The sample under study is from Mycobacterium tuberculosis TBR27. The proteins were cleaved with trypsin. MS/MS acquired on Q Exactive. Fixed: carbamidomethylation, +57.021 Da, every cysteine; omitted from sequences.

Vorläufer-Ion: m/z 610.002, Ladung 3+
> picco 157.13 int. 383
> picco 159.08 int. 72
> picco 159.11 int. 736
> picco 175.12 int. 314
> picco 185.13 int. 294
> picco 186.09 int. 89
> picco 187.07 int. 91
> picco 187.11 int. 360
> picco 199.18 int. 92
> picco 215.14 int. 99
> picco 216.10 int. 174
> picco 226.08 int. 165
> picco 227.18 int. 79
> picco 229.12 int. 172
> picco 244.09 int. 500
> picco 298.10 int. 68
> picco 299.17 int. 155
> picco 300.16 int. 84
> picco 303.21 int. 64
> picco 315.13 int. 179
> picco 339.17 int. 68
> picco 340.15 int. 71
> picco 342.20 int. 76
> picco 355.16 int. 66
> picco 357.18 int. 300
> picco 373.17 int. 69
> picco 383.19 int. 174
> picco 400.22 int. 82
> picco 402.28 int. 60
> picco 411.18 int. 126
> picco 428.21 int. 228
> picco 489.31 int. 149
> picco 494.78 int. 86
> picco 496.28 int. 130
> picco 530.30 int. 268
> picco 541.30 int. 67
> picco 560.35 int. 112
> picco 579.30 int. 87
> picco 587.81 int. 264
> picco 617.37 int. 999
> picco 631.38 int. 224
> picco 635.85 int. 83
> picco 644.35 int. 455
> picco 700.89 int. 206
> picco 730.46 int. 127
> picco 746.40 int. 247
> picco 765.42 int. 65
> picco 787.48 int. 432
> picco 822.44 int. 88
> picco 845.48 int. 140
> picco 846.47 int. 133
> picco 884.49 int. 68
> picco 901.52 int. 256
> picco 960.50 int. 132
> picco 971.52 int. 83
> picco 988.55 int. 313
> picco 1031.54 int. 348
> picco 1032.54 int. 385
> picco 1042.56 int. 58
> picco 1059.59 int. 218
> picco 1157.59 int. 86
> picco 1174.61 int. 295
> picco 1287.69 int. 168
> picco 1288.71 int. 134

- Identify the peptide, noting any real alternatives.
  LANEILDASNGLGASVKR - very high, 99%

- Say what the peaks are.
  617.37 y_6 | 159.11 int. SV-28 | 244.09 int. NE | 644.35 y_13^2 | 787.48 y_8 | 157.13 a_2 | 187.11 int. SV | 175.12 y_1 | 988.55 y_10 | 357.18 int. NEI | 1174.61 y_12 | 185.13 b_2 | 530.30 y_11^2 | 587.81 y_12^2 | 901.52 y_9 | 428.21 b_4 | 1059.59 y_11 | 700.89 y_14^2 | 315.13 int. ANE | 216.10 int. GAS | 229.12 int. LD | 226.08 int. NE-18 | 299.17 b_3 | 489.31 y_4 | 730.46 y_7 | 411.18 b_4-17 | 560.35 y_5 | 199.18 int. IL-28 | 187.07 int. DA | 186.09 int. AN | 822.44 y_16^2 | 579.30 y_12-17^2 | 1157.59 y_12-17 | 494.78 y_10^2 | 300.16 int. LDA | 971.52 y_10-17 | 635.85 y_13-17^2 | 400.22 a_4 | 227.18 int. IL | 342.20 int. ILD | 159.08 int. AS | 339.17 int. NEI-18 | 884.49 y_9-17 | 541.30 b_5 | 765.42 y_15^2 | 303.21 y_2 | 402.28 y_3 | 1042.56 y_11-17

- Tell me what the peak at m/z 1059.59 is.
  The peak at m/z 1059.59 comes from y_11, that is, the last 11 residues (ASNGLGASVKR), charge 1+.

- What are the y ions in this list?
  y1, y2, y3, y4, y5, y6, y7, y8, y9, y10, y11, y12, y13, y14, y15 and y16.